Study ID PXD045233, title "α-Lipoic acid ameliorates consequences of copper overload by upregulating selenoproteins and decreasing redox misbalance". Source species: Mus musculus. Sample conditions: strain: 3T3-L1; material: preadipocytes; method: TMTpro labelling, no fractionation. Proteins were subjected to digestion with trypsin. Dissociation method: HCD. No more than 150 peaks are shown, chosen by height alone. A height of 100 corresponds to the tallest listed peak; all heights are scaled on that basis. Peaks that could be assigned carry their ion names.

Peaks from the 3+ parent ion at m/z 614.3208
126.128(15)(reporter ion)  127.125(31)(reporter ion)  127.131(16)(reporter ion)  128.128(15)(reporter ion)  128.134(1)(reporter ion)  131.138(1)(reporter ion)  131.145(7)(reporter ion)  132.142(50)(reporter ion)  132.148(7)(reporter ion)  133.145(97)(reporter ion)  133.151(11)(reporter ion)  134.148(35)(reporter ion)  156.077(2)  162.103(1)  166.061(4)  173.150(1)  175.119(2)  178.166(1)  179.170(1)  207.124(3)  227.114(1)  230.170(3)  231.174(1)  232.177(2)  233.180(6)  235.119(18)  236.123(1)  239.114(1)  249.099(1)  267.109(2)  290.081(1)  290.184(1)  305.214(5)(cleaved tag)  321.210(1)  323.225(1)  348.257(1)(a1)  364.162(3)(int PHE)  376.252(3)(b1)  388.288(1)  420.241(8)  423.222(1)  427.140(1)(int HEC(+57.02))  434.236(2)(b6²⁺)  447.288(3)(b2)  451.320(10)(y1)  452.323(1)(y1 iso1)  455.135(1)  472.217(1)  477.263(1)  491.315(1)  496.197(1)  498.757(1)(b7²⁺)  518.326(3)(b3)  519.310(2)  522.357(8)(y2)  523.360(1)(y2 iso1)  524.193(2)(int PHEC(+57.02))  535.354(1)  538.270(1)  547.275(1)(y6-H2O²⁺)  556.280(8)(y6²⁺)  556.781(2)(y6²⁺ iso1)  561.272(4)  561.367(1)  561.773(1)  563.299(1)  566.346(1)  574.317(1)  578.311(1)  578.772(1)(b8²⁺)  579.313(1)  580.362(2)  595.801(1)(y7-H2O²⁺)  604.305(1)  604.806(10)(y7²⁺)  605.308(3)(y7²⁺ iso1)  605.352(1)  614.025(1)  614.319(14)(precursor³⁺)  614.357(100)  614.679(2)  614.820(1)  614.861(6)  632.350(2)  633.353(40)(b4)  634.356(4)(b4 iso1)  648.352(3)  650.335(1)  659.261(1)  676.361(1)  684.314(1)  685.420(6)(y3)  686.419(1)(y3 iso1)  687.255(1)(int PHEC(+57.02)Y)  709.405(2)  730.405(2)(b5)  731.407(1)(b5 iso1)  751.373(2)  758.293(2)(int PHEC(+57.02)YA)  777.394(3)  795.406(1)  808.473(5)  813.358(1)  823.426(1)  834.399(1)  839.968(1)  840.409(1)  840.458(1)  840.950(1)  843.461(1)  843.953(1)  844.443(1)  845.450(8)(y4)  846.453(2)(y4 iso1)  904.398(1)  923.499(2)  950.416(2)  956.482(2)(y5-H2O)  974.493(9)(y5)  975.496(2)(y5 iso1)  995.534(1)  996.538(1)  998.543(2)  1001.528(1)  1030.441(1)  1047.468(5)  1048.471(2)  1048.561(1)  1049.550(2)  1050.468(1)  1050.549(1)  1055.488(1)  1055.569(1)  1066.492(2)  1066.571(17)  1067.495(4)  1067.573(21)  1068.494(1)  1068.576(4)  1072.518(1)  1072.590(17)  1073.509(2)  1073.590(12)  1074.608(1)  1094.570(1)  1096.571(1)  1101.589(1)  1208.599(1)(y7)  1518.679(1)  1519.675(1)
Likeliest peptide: (+304.21)-AAADPHEC(+57.02)YAK(+304.21), high, 99%
Formula: C68[13C]14H127N17[15N]4O24S; Theoretical neutral mass: 1839.9435 Da; Intensity explained: 58%; Bond coverage: 10 of 10; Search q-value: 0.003; Source protein: Albumin (ALB, P02768); Protein positions: 386-396; Measured neutral mass: 1839.941 Da; Termini: one end was not made by the enzyme; Order not shown by the fragments: none